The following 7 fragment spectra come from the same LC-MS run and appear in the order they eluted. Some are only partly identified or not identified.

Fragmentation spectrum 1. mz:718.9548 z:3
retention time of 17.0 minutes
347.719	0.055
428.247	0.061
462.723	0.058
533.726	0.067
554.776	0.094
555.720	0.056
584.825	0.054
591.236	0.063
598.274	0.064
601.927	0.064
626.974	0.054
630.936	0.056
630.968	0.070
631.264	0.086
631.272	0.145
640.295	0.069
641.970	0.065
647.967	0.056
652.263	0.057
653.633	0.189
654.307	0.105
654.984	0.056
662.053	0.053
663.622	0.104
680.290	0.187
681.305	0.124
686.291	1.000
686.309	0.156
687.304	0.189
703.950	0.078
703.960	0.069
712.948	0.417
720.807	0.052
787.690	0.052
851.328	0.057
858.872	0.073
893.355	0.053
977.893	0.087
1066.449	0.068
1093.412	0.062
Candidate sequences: {"S(+79.97)PSSESS(+79.97)PQHPT(+79.97)PPARPR": "less likely", "S(+79.97)PSSES(+79.97)SPQHPT(+79.97)PPARPR": "less likely"}
These differ only in where the modification sits.
Fragment annotation for the first candidate: 554.776 y9++, 601.927 y15+++, 630.936 y16+++, 686.291 parent-H3PO4+++, 712.948 parent-H2O+++, 858.872 y14++, 893.355 b16-H3PO4++

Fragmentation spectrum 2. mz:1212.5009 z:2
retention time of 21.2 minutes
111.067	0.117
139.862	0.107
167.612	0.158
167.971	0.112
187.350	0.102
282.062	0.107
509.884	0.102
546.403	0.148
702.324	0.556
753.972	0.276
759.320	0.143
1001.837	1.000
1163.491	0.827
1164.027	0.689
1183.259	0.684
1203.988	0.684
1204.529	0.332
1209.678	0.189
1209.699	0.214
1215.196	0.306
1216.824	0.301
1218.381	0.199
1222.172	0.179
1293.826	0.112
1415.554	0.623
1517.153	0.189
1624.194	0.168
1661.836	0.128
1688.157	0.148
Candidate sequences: {"NDY(+79.97)TQGC(+57.02)EPGHRQRDHESR selected as M+2": "less likely", "NDYTQGC(+57.02)EPGHRQRDHES(+79.97)R selected as M+2": "less likely", "NDYT(+79.97)QGC(+57.02)EPGHRQRDHESR selected as M+2": "less likely"}
These differ only in where the modification sits.
Fragment annotation for the first candidate: no assignments

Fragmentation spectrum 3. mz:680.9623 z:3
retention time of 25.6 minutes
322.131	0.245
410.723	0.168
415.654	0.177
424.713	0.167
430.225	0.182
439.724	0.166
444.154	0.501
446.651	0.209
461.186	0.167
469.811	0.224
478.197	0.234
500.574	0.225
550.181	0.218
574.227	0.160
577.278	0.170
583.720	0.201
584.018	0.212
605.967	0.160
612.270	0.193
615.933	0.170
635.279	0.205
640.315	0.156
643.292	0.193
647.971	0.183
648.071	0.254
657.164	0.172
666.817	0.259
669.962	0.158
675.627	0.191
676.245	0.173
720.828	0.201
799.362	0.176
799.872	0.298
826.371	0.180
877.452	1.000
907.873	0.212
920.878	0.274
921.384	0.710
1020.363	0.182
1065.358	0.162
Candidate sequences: {"SLY(+79.97)SAC(+57.02)SSEVPHGPVDQK": "more likely than not"}
Fragment annotation: 430.225 y8-H2O++, 444.154 b3+, 640.315 y12++, 799.362 y15++, 877.452 y8+, 920.878 y16++, 1065.358 b9+

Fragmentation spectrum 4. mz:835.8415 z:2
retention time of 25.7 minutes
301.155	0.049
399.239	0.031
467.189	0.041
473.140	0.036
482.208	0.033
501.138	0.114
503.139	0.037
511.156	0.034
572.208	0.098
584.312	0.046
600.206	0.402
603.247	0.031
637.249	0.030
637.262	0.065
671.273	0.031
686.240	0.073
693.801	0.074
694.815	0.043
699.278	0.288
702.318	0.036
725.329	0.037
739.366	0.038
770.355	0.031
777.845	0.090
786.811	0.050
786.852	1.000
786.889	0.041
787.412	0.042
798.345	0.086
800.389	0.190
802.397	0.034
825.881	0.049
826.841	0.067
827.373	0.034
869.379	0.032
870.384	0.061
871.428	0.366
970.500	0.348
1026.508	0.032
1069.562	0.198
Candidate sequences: unassigned

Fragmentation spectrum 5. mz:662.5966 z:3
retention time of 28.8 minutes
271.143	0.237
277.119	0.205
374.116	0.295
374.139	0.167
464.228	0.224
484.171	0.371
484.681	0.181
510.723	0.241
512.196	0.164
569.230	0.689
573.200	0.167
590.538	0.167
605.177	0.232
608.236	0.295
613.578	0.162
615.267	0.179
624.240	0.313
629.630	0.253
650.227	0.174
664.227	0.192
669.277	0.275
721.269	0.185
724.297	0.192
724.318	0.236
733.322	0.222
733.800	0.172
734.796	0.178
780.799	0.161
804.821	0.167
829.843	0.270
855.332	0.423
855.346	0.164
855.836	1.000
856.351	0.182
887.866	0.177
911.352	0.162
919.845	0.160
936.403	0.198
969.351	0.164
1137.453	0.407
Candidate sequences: {"FEDEEAQAVY(+79.97)WHSSAH": "highly likely"}
Cleavages seen: 7 of 15 | Source protein: Threonine--tRNA ligase 1, cytoplasmic (TARS1, P26639) | Order not fixed by the main ion series: D3-E5, A8-V9, W11-H16
Fragment annotation: 271.143 internal-AQA, 277.119 b2+, 374.139 b3-H2O+, 484.171 y7++, 569.230 y9++, 650.227 b5+, 721.269 b6+, 724.297 y12-H2O++, 724.318 y6+, 855.332 y14++, 911.352 y15-NH3++, 919.845 y15++, 1137.453 y9+

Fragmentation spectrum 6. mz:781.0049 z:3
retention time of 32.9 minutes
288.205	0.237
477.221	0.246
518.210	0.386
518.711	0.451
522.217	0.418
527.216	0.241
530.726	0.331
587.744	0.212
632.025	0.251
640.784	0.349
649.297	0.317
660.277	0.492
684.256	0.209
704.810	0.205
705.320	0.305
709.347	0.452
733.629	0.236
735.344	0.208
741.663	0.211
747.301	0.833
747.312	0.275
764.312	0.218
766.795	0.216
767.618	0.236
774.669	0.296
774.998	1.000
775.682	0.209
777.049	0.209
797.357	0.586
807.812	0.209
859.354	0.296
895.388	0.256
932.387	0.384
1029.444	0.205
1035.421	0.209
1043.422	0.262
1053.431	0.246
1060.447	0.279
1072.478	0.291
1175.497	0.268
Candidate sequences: {"LHDETLTY(+79.97)LNQGQSY(+79.97)EIR selected as M+1": "highly likely"}
Cleavages seen: 8 of 17 | Order not fixed by the main ion series: L1-L6, T7-Y8, G12-Q13, Y15-E16, I17-R18
Fragment annotation: 288.205 y2+, 518.210 b8-H2O++, 518.711 b8-H2O++ isotope, 522.217 y8-NH3++, 527.216 b8++, 530.726 y8++, 587.744 y9++, 640.784 b10++, 660.277 y4+, 704.810 b11++, 709.347 b6+, 747.312 y5+, 774.669 parent-H2O+++, 774.998 parent-NH3+++, 797.357 b13++, 807.812 y12-NH3++, 932.387 y7+, 1035.421 b8-H2O+, 1043.422 y8-NH3+, 1053.431 b8+, 1060.447 y8+

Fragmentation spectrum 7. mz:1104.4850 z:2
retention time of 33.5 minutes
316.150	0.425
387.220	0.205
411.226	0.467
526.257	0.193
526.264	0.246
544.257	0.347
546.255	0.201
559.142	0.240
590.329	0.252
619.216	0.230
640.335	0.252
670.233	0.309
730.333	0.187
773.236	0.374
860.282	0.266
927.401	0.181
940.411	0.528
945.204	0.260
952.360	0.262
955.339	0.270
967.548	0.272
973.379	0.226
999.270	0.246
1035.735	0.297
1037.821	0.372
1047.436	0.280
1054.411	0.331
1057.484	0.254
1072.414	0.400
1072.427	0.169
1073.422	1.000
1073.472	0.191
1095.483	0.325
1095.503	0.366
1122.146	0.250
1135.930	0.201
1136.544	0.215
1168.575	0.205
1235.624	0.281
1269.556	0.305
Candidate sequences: {"ISDVEGEY(+79.97)VPVEGDEVTYK": "highly likely"}
Cleavages seen: 7 of 18 | Source protein: Calcium-regulated heat-stable protein 1 (CARHSP1, Q9Y2V2) | Order not fixed by the main ion series: I1-D3, V4-E5, G6-E7, P10-V11, E12-V16, T17-K19
Fragment annotation: 316.150 b3+, 411.226 y3+, 526.257 b5-H2O+, 544.257 b5+, 559.142 internal-EGEY(+79.97), 730.333 b7+, 940.411 y8+, 955.339 b8-H2O+, 1054.411 b9-H2O+, 1072.427 b9+, 1095.483 parent-H2O++, 1136.544 y10+, 1235.624 y11+

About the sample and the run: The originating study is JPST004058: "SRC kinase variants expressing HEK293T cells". Taxonomy: Homo sapiens. Sample conditions: strain: HEK293T; material: cell lysate; extract: TiO2 phosphopeptide enrichment. Protein cleavage by trypsin.